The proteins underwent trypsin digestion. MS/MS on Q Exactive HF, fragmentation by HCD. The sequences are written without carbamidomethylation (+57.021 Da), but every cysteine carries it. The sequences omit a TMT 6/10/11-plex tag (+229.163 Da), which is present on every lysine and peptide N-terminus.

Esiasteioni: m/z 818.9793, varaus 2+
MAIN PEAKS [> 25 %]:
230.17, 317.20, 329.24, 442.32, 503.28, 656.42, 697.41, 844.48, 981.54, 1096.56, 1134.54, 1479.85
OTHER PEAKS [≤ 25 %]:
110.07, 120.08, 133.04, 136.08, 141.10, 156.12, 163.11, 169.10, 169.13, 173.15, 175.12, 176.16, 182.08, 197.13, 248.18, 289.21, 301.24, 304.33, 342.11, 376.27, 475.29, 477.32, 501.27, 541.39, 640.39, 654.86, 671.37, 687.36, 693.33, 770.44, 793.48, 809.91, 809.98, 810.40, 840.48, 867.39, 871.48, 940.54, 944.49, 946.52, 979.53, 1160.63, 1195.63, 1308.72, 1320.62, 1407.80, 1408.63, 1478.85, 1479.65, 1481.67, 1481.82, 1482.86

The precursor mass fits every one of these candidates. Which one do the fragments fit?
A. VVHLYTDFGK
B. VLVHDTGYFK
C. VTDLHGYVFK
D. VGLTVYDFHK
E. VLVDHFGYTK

Option E. Matched b and y ions: 4 for A, 10 for B, 4 for C, 4 for D and 17 for E.

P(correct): 0.99
What each peak is:
110.07 Imm-H
120.08 Imm-F
136.08 Imm-Y
230.17 cleaved tag
301.24 a1
329.24 b1
376.27 y1
442.32 b2
477.32 y2
541.39 b3
640.39 y3
654.86 y9++
656.42 b4
697.41 y4
793.48 b5
844.48 y5
940.54 b6
981.54 y6
1096.56 y7
1160.63 b8
1195.63 y8
1308.72 y9